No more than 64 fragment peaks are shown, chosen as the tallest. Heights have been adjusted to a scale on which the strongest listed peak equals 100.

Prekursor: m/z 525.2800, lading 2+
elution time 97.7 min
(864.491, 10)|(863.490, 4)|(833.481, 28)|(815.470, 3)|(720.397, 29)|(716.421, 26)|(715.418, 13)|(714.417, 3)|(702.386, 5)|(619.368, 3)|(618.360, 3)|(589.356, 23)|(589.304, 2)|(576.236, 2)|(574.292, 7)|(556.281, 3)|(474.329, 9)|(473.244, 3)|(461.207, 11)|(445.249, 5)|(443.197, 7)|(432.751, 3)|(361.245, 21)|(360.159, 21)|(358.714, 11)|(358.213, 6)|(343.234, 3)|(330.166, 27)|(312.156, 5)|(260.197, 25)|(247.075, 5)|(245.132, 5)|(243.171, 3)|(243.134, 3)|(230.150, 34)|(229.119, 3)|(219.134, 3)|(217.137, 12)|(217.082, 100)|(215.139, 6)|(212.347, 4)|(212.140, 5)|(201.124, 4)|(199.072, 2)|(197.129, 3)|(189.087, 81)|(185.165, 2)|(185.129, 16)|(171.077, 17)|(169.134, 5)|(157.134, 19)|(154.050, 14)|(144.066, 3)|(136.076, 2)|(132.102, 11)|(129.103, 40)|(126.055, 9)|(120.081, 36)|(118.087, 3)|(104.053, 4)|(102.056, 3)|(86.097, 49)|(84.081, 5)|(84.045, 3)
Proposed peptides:
1. SELMDITKL | 99%
Molecular formula: C45H80N10O16S; Theoretical neutral mass: 1048.5474 Da; Precursor error: -1.9 ppm; Matched intensity: 67%; Order not fixed by the main ion series: S1-E2
Ion assignments:
84.045 → imm. E-H2O
84.081 → imm. K-NH3
86.097 → imm. L/I
102.056 → imm. E
104.053 → imm. M
132.102 → y1
189.087 → a2
197.129 → IT-H2O internal
199.072 → b2-H2O
201.124 → DI-CO internal
212.140 → TK-H2O internal
215.139 → IT internal
217.082 → b2
217.137 → LM-CO internal
229.119 → DI internal
230.150 → TK internal
243.134 → EL internal
243.171 → y2-NH3
245.132 → LM internal
247.075 → MD internal
260.197 → y2
312.156 → b3-H2O
330.166 → b3
343.234 → y3-H2O
360.159 → LMD internal
361.245 → y3
443.197 → b4-H2O
461.207 → b4
473.244 → LMDI internal
474.329 → y4
576.236 → b5
589.356 → y5
702.386 → y6-H2O
720.397 → y6
815.470 → y7-H2O
833.481 → y7

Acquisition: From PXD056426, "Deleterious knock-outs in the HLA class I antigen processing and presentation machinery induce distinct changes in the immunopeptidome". Source species: Homo sapiens. Experimental condition: strain: HAP1; material: cultured cells; extract: HLA class I immunopeptides (W6/32 immunoprecipitation). Undigested sample; no protease applied. Spectra from Q Exactive HF, fragmentation method HCD.